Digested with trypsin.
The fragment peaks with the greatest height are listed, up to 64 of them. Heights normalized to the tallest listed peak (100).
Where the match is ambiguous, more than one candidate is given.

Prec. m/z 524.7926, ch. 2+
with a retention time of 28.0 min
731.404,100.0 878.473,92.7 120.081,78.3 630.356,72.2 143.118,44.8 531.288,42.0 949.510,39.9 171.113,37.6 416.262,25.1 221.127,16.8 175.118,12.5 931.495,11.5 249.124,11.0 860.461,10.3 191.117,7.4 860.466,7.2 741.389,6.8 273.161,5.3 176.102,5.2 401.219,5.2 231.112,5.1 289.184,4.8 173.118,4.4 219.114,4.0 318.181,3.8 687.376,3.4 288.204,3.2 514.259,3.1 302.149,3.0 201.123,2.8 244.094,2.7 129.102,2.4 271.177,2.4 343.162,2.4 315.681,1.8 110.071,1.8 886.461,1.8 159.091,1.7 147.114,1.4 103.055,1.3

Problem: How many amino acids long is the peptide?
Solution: 9 residues in total.

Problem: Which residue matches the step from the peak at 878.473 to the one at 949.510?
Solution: The spacing comes out at 71.037. That corresponds to alanine (A), residue mass 71.037.

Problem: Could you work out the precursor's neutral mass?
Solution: 1047.571 Da. Working: subtract the proton mass 1.00728 from the m/z, then multiply by 2.

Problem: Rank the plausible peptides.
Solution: VAFTVDQIR
Confidence in the match: secure
Close rivals: none

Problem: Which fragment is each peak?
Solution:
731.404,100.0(y6) 878.473,92.7(y7) 120.081,78.3(Imm-F) 630.356,72.2(y5) 143.118,44.8(a2) 531.288,42.0(y4) 949.510,39.9(y8) 171.113,37.6(b2) 416.262,25.1(y3) 221.127,16.8(int FT-CO) 175.118,12.5(y1) 931.495,11.5(y8-H2O) 249.124,11.0(int FT) 860.461,10.3(y7-H2O) 191.117,7.4(int AF-CO) 860.466,7.2(unassigned) 741.389,6.8(unassigned) 273.161,5.3(unassigned) 176.102,5.2(unassigned) 401.219,5.2(b4-H2O) 231.112,5.1(int FT-H2O) 289.184,4.8(unassigned) 173.118,4.4(unassigned) 219.114,4.0(int AF) 318.181,3.8(b3) 687.376,3.4(unassigned) 288.204,3.2(y2) 514.259,3.1(y4-NH3) 302.149,3.0(unassigned) 201.123,2.8(int TV) 244.094,2.7(int DQ) 129.102,2.4(unassigned) 271.177,2.4(y2-NH3) 343.162,2.4(int VDQ) 315.681,1.8(y5^2) 110.071,1.8(unassigned) 886.461,1.8(unassigned) 159.091,1.7(unassigned) 147.114,1.4(unassigned) 103.055,1.3(unassigned)

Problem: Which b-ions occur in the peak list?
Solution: b2 and b3.